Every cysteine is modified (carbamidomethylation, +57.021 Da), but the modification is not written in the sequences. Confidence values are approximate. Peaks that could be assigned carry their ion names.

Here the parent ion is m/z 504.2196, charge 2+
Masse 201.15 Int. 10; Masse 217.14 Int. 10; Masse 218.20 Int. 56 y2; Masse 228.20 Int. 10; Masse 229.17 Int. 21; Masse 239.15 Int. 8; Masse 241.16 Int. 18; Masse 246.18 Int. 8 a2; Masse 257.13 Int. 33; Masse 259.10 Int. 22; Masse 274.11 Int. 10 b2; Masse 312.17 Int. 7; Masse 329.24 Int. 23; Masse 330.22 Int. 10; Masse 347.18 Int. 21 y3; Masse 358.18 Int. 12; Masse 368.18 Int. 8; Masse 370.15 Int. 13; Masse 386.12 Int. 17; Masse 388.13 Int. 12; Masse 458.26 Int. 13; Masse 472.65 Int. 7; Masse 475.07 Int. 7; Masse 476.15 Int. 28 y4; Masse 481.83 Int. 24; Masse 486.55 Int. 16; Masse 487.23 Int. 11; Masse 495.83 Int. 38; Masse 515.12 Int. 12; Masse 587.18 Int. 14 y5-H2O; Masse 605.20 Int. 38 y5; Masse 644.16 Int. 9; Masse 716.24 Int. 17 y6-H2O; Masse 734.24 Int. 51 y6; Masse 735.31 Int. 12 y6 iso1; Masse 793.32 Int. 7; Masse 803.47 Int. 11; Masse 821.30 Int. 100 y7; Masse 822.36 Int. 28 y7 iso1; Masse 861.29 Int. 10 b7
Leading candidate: WSEEEEAK
Conf.: 0.99
Alternatives: none found
Mods: none | Formula: C43H62N10O18 | Precursor mass error: +0.3 ppm | Backbone bonds with an ion: 7 of 7 | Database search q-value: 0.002 | Measured neutral mass: 1006.425 Da | Peptide ends: one end was not made by the enzyme | Order not shown by the fragments: none

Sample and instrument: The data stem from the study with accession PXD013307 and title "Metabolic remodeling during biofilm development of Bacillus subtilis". The analysed material came from Bacillus subtilis subsp. subtilis NCIB 3610 = ATCC 6051 = DSM 10. Sample conditions: strain: NCIB 3610; material: pellicle biofilm cells; time: 32 h. Proteins were digested with trypsin. Dissociation method: HCD. Fragment m/z values are accurate only to about 0.5.